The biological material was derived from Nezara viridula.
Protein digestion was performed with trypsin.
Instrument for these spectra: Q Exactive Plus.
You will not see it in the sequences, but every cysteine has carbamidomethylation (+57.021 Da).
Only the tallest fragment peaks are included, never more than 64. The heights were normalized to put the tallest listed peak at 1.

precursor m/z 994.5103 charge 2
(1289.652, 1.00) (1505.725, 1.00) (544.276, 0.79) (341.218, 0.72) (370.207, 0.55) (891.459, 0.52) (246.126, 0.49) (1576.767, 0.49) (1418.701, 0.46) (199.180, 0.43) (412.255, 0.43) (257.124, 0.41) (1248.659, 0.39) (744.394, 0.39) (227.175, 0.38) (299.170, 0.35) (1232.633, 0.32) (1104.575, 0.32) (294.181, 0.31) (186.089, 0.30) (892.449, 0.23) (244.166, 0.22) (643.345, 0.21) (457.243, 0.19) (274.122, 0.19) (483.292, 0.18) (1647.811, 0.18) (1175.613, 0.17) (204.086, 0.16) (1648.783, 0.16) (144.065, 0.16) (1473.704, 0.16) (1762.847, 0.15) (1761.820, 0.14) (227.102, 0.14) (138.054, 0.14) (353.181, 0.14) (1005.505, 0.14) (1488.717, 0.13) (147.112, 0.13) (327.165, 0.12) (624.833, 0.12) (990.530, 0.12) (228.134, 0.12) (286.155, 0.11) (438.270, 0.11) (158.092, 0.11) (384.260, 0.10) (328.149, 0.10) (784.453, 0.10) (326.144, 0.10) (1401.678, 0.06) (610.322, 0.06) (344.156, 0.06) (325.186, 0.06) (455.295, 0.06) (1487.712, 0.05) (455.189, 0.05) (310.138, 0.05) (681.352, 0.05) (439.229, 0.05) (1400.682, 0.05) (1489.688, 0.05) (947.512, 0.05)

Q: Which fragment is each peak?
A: y1 147.112 | y2 294.181 | y3 457.243 | y4 544.276 | y5 643.345 | y6 744.394 | y7 891.459 | y8 990.530 | y9 1104.575 | y10 1175.613 | y11 1232.633 | y12 1289.652 | y13 1418.701 | y14 1505.725 | y15 1576.767 | y16 1647.811 | b2 227.175 | b3 341.218 | b4 412.255 | b5 483.292 | y13-H2O 1400.682 | y13-NH3 1401.678 | y14-H2O 1487.712 | y14-NH3 1488.717 | b7-H2O 681.352 | a2 199.180 | a4 384.260 | a5 455.295 | int NA-CO 158.092 | int NA 186.089 | int IN 228.134 | int NAA 257.124 | int INA 299.170 | int NAAS 344.156 | int INAA 370.207

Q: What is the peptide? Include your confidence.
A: IINAASEGGANVFTVSYFK
Confidence: 0.99

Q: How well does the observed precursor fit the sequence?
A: A theoretical m/z of 994.5098 puts the error at +0.5 ppm.

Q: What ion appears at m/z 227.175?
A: m/z 227.175 is assigned as b2, that is, the first 2 residues (II), charge 1+.